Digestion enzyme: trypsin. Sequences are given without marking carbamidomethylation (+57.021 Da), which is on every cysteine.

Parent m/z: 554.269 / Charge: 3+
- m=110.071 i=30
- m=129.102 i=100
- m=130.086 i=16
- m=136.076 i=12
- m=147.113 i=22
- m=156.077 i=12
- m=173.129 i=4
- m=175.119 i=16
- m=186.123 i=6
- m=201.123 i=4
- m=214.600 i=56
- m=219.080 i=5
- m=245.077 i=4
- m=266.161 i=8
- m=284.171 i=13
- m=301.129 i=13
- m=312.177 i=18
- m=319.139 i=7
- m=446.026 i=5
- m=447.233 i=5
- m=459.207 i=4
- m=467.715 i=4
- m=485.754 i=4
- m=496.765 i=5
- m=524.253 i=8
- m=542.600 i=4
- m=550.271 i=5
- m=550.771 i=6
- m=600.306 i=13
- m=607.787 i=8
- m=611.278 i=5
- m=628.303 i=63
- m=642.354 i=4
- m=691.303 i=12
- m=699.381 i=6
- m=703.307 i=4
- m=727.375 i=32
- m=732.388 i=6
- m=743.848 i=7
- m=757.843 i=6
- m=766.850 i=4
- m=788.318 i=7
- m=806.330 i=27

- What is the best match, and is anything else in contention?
  NVREEVKDEDYHK
How sure: 99%
Runners-up: none close

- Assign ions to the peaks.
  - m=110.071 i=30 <imm H>
- m=129.102 i=100 <y1-H2O>
- m=130.086 i=16 <y1-NH3>
- m=136.076 i=12 <imm Y>
- m=147.113 i=22 <y1>
- m=156.077 i=12 <?>
- m=173.129 i=4 <?>
- m=175.119 i=16 <?>
- m=186.123 i=6 <a2>
- m=201.123 i=4 <?>
- m=214.600 i=56 <?>
- m=219.080 i=5 <?>
- m=245.077 i=4 <int DE>
- m=266.161 i=8 <y2-H2O>
- m=284.171 i=13 <y2>
- m=301.129 i=13 <int YH>
- m=312.177 i=18 <?>
- m=319.139 i=7 <?>
- m=446.026 i=5 <?>
- m=447.233 i=5 <y3>
- m=459.207 i=4 <y7-NH3(2+)>
- m=467.715 i=4 <y7(2+)>
- m=485.754 i=4 <b8(2+)>
- m=496.765 i=5 <?>
- m=524.253 i=8 <?>
- m=542.600 i=4 <?>
- m=550.271 i=5 <b9(2+)>
- m=550.771 i=6 <b9(2+) iso1>
- m=600.306 i=13 <a5>
- m=607.787 i=8 <b10(2+)>
- m=611.278 i=5 <b5-NH3>
- m=628.303 i=63 <b5>
- m=642.354 i=4 <?>
- m=691.303 i=12 <y5>
- m=699.381 i=6 <a6>
- m=703.307 i=4 <?>
- m=727.375 i=32 <b6>
- m=732.388 i=6 <?>
- m=743.848 i=7 <?>
- m=757.843 i=6 <b12(2+)>
- m=766.850 i=4 <?>
- m=788.318 i=7 <y6-H2O>
- m=806.330 i=27 <y6>

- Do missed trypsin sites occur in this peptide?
  2, located after R3 and K7.